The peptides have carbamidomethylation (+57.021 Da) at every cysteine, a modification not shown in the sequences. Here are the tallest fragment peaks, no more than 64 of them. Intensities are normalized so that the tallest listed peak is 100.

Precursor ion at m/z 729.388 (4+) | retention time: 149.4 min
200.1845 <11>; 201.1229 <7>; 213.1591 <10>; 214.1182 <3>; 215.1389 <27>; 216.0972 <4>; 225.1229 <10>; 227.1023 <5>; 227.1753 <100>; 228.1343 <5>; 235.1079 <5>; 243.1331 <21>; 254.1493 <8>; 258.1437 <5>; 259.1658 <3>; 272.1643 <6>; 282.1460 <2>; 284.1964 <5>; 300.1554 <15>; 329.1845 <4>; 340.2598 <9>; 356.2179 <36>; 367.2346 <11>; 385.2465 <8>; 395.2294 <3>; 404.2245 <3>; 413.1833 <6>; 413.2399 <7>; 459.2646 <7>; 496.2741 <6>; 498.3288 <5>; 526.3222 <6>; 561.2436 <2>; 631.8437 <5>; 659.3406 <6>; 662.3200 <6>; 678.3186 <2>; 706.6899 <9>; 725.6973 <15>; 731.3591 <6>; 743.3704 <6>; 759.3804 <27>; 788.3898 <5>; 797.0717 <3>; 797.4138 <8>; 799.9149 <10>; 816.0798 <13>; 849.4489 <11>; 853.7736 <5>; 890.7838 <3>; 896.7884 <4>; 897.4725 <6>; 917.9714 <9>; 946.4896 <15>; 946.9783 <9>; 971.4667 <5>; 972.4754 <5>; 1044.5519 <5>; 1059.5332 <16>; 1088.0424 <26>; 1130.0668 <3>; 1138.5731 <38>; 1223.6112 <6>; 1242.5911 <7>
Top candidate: ILELGITGPEGHVLSRPEEVEAEAVNR
Match probability: 99%
Mods: none; Elemental formula: C126H208N36O43; Monoisotopic mass: 2913.5196 Da; Matched intensity: 78%; Bonds covered: 16 of 26; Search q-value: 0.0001; From protein: Dihydropyrimidinase-related protein 2 (DPYSL2, H0Z199); Location: 379-405; Residues the ladder does not order: P9-E10, S15-R16, P17-V20, A22-E23, A24-R27
Marked peaks: 201.1229 internal LS | 213.1591 internal VL | 214.1182 internal VN | 215.1389 internal IT | 225.1229 internal LE-H2O | 227.1023 internal PE | 227.1753 b2 | 243.1331 internal LE | 282.1460 internal ELG-H2O | 284.1964 internal LGI | 300.1554 internal ELG | 329.1845 internal GITG | 356.2179 b3 | 385.2465 internal LGIT | 413.2399 internal LELG | 459.2646 y4 | 498.3288 a5 | 526.3222 b5 | 659.3406 y6 | 706.6899 y19^3 | 725.6973 y20^3 | 743.3704 y13^2 | 759.3804 y21^3 | 788.3898 y7 | 797.0717 y22^3 | 799.9149 y14^2 | 816.0798 y23^3 | 849.4489 y15^2 | 853.7736 y24^3 | 896.7884 y25^3 | 917.9714 y16^2 | 946.4896 y17^2 | 1059.5332 y19^2 | 1088.0424 y20^2 | 1130.0668 y21-NH3^2 | 1138.5731 y21^2 | 1223.6112 y23^2 | 1242.5911 y11

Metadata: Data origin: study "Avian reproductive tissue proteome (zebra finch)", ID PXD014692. Sample source (organism): Taeniopygia guttata. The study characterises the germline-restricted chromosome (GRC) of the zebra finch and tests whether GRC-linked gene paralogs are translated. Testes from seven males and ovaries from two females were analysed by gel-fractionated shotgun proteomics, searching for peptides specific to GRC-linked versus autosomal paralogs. Sample details: run type: fraction series; extract: RIPA buffer protein extract, SDS-PAGE in-gel tryptic digest. Digestion was done with trypsin. Fragmentation by HCD; spectra measured on Q Exactive.